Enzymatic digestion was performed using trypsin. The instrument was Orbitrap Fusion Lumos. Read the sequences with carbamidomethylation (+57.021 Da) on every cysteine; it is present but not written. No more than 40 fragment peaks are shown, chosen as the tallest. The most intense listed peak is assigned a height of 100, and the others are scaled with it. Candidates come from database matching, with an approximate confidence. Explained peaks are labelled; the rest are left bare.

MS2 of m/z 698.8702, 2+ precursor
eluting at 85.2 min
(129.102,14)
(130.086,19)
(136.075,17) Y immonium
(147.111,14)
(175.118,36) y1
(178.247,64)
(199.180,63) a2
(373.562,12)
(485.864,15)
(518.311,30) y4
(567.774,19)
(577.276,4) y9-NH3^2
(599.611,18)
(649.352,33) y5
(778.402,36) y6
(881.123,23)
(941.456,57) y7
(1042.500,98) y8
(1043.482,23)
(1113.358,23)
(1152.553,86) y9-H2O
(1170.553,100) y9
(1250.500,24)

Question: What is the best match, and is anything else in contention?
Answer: LIQTYEMMIVR (0.99)

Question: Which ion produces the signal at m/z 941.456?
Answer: The peak at m/z 941.456 belongs to y7, i.e. the last 7 residues (YEMMIVR), charge 1+.